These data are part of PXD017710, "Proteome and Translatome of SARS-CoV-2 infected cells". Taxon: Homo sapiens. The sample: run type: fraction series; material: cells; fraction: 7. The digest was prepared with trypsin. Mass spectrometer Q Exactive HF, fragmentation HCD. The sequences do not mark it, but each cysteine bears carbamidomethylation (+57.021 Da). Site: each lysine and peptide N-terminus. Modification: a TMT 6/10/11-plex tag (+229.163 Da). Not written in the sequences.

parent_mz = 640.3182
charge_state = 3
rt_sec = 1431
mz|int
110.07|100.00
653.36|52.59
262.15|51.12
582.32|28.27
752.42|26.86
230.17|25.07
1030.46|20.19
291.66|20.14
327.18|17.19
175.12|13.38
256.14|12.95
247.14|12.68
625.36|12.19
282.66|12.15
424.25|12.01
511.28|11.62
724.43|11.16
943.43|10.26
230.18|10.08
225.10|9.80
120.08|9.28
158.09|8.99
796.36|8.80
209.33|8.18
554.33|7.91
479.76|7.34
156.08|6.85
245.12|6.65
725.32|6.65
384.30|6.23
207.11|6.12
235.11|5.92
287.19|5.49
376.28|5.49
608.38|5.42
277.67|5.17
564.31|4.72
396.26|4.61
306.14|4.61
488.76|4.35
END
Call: GHSAAVHSFAFSNDSR
Conf.: confident, 99%
PTMs: only the fixed ones
Calculated monoisotopic mass: 1917.9285 Da
Explained intensity: 92%
From protein: Transducin beta-like protein 2 (TBL2, Q9Y4P3)
Protein's organism: Homo sapiens
Precursor neutral mass: 1917.933 Da
Annotated peaks: 110.07 -> immonium H; 120.08 -> immonium F; 158.09 -> y1-NH3; 175.12 -> y1; 207.11 -> internal SF-CO; 225.10 -> internal HS; 230.17 -> whole tag; 235.11 -> internal SF; 245.12 -> y2-NH3; 247.14 -> b3-H2O++; 256.14 -> b3++; 262.15 -> y2; 282.66 -> b4-H2O++; 287.19 -> b1; 291.66 -> b4++; 306.14 -> internal SFA; 327.18 -> b5++; 396.26 -> a2; 424.25 -> b2; 479.76 -> b8-H2O++; 488.76 -> b8++; 511.28 -> b3; 554.33 -> a4; 564.31 -> b4-H2O; 582.32 -> b4; 625.36 -> a5; 653.36 -> b5; 724.43 -> a6; 725.32 -> y6; 752.42 -> b6; 796.36 -> y7; 943.43 -> y8; 1030.46 -> y9